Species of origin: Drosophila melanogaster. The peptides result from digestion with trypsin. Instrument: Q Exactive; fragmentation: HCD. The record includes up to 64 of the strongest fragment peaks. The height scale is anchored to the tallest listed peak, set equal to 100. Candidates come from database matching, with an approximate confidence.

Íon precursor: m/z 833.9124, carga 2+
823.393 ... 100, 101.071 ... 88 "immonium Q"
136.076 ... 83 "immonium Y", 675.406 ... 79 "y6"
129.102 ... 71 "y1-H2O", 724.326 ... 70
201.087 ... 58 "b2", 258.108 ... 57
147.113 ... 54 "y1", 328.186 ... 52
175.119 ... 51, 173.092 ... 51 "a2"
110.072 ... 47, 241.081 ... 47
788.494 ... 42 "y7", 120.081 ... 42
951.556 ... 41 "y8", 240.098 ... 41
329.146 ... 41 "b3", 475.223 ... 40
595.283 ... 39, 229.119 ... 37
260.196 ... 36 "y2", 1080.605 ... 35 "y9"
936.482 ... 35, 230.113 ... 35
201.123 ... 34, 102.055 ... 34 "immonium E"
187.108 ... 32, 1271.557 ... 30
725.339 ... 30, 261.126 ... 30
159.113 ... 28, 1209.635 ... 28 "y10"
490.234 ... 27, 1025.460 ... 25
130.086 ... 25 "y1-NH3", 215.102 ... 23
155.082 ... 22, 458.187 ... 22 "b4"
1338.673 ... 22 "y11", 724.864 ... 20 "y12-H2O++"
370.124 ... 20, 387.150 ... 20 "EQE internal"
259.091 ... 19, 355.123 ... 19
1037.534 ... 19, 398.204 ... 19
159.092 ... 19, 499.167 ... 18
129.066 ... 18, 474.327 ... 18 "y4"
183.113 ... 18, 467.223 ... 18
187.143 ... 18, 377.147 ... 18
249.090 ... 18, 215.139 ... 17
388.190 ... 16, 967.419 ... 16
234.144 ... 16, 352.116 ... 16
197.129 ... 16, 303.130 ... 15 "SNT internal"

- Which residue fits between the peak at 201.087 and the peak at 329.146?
  Measured gap 128.059 versus residue mass 128.059: a match to glutamine (Q).

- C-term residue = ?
  Lysine (K).

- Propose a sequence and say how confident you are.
  AEQEEEYISNTLLK
Confidence: 0.99

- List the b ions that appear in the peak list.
  b2, b3 and b4.